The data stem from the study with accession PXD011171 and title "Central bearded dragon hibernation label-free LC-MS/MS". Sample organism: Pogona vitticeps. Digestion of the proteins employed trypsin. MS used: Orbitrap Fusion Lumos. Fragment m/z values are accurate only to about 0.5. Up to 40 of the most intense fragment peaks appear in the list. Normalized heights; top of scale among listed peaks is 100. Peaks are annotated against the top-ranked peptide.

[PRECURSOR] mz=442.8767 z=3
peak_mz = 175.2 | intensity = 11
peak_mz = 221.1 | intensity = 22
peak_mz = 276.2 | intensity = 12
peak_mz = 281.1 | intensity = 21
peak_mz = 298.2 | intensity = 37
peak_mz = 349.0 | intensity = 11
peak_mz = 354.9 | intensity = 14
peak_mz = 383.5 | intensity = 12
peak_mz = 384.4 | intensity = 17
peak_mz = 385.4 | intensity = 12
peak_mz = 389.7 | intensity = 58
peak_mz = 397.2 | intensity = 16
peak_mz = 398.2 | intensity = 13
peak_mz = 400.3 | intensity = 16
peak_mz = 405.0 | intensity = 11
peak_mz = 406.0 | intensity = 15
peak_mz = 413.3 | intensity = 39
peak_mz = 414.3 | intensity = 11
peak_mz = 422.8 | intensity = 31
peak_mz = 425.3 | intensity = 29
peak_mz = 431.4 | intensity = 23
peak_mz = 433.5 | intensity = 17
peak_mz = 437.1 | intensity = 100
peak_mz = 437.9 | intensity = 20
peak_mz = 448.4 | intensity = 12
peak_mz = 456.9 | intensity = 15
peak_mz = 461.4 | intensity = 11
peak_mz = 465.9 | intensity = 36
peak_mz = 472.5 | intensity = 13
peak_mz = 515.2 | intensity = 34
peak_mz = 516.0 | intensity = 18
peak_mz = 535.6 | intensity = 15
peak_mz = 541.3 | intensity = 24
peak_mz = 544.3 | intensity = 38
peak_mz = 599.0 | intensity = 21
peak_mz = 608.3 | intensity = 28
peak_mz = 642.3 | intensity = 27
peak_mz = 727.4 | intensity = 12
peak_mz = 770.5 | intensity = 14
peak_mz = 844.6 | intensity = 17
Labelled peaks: y1 +R at 175.2, y2 +T at 276.2, y3 +H at 413.3, y4 +Q at 541.3, y5 +T at 642.3, y6 +K at 770.5, y7^2+ +C(+57.02) at 465.9, y8^2+ +V at 515.2, y9^3+ +H at 389.7, b2 +C(+57.02)H at 298.2, b3 +V at 397.2, y7-H2O^2+ at 456.9, p-H2O^3+ at 437.1, y3 isotope at 414.3
Match: C(+57.02)HVC(+57.02)KTQHTR - 0.99
Molecular formula: C52H87N21O16S2 | Calculated mass: 1325.6081 Da | Precursor mass error: +0.1 ppm | Share of listed intensity explained: 48% | Bonds covered: 9 of 9 | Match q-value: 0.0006 | From protein: Dickkopf-related protein 3 (DKK3, A0ABM5F8Y1) | Residues: 171-180 | Organism: Pogona vitticeps